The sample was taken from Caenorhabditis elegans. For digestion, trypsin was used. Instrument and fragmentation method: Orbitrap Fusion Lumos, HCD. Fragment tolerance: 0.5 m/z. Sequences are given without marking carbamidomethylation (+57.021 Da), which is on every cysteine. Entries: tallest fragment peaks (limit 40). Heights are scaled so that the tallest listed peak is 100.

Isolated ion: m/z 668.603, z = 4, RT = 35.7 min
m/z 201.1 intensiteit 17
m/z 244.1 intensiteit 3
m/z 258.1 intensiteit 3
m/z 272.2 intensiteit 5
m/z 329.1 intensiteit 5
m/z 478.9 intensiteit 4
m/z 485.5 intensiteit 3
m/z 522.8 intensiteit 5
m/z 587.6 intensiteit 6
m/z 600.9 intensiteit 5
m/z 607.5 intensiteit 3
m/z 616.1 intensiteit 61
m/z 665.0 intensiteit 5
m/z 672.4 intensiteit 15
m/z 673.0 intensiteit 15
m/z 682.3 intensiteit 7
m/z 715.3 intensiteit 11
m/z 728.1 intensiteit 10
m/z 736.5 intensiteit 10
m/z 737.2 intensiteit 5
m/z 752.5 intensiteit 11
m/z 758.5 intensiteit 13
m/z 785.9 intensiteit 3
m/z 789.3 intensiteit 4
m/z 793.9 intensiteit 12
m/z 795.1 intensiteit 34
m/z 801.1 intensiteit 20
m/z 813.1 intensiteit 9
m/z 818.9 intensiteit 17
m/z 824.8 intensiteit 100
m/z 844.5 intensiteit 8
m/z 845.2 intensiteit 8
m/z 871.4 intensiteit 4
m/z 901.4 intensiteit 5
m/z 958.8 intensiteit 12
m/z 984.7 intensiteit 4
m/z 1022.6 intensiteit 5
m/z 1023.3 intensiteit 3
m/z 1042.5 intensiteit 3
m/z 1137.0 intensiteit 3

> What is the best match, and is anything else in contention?
SLAQEVKDLTDQLGEGGRSVAELQK (prob. 99%)

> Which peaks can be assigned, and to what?
522.8 (y10^2), 587.6 (y11^2 +E), 616.1 (y12^2 +G), 672.4 (y13^2 +L), 736.5 (y14^2 +Q), 793.9 (y15^2 +D), 844.5 (y16^2 +T), 958.8 (y18^2 +DL), 1022.6 (y19^2 +K), 682.3 (y19^3), 715.3 (y20^3 +V), 1137.0 (y21^2 +E), 758.5 (y21^3), 801.1 (y22^3 +Q), 824.8 (y23^3 +A), 201.1 (b2 +SL), 272.2 (b3 +A), 600.9 (b11^2), 665.0 (b12^2 +Q), 1042.5 (b20^2), 258.1 (y2-NH3), 244.1 (a3), 795.1 (y22-H2O^3 or y22-NH3^3)

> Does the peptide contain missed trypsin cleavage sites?
Missed sites: 2, after K7 and R18.

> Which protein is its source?
Myosin-3 (myo-3, P12844), residues 1517 to 1541.

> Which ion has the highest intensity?
The ion y23^3 accounts for m/z 824.8: the last 23 residues (AQEVKDLTDQLGEGGRSVAELQK), charge 3+.